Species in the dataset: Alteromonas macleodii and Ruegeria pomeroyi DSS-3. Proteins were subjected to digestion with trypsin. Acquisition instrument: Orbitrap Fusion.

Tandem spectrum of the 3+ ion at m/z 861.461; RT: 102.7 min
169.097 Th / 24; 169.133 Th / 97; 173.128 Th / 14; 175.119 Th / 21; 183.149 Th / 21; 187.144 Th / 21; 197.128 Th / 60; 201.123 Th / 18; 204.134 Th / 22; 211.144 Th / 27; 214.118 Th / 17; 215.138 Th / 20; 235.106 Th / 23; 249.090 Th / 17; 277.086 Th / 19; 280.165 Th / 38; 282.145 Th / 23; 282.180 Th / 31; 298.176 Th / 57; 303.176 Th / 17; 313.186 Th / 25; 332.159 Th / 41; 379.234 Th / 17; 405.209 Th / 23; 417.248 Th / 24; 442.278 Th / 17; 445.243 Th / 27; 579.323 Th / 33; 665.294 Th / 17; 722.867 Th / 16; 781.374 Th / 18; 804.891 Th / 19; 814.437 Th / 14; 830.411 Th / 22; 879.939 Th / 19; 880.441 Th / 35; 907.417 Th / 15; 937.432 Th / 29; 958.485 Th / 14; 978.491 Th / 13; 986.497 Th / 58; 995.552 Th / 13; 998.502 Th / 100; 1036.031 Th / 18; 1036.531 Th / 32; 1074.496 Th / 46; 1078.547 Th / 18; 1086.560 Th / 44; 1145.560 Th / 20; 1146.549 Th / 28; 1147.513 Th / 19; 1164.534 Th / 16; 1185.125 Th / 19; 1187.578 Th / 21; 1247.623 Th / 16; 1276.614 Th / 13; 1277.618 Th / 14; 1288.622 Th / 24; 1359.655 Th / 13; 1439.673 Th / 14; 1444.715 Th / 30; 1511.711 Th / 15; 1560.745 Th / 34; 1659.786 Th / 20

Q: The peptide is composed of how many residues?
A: Number of residues: 25.

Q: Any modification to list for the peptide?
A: None to report.

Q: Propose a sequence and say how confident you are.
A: LTPVTVGGVVVSNATLHNEDYIAGR, 0.99

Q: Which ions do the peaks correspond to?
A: 175.119: y1, 187.144: a2, 197.128: b2-18, 214.118: int VGG, 215.138: b2, 280.165: int TPV-18, 298.176: int TPV, 303.176: y3, 313.186: int VGGV, 579.323: y5, 830.411: y15^2, 879.939: y16^2, 880.441: y16^2 isotope, 937.432: y8, 986.497: y19^2, 1036.031: y20^2, 1036.531: y20^2 isotope, 1074.496: y9, 1086.560: y21^2, 1187.578: y10, 1288.622: y11, 1359.655: y12, 1560.745: y14, 1659.786: y15
Another precursor seems to contribute: LPAYLQQLEMESNGK (2+), giving 204.134: y2, 211.144: b2, 282.180: b3, 405.209: y4, 445.243: b4, 665.294: y6, 907.417: y8, 1276.614: y11, 1439.673: y12